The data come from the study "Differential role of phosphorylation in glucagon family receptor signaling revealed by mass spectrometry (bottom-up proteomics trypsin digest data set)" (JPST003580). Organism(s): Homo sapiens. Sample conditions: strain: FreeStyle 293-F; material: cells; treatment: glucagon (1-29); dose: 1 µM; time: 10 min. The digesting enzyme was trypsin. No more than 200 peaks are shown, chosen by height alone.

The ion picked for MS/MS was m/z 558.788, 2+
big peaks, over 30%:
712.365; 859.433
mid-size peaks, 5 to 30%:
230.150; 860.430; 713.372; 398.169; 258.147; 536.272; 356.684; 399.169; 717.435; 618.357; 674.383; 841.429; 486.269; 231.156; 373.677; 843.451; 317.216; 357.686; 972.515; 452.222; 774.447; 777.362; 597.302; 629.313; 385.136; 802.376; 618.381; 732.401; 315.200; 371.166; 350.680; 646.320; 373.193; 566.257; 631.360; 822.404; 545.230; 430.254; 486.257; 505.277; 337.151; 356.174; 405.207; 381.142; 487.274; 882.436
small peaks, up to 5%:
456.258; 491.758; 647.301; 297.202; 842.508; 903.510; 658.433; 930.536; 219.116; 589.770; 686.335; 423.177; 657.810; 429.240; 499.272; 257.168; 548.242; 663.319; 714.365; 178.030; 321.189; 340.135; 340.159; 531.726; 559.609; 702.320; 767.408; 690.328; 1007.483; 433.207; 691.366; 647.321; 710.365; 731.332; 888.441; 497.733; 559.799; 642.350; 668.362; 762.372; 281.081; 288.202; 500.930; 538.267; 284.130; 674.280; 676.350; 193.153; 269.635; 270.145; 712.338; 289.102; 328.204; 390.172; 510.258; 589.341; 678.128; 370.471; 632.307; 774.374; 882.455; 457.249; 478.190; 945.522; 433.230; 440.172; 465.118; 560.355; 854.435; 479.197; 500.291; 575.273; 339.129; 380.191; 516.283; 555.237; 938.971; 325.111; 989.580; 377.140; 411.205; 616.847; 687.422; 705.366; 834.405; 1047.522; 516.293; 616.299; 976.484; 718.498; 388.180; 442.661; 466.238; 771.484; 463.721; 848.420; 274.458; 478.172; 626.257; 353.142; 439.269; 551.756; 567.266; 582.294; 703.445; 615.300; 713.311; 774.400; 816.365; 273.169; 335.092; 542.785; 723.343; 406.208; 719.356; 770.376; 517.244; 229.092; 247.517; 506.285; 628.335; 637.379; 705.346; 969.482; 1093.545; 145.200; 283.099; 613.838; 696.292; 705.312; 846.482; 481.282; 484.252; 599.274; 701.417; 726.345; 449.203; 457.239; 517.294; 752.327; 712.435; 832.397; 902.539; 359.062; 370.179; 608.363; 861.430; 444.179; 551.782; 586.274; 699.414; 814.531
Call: [Carbamidomethyl]-SLFPEGNPAK [0.75]
Neutral mass: 1115.561 Da
Fragment matches:
315.200,y3
429.240,y4
486.269,y5
615.300,y6
712.365,y7
356.684,y7++
859.433,y8
972.515,y9
258.147,b2
405.207,b3
802.376,b7
597.302,y6-H2O
841.429,y8-H2O
484.252,b4-H2O
230.150,a2
774.374,a7
398.169,PEGN internal
566.257,PEGNPA internal
231.156,a2 iso1
487.274,y5 iso1
567.266,PEGNPA internal iso1
713.372,y7 iso1
860.430,y8 iso1
861.430,y8 iso2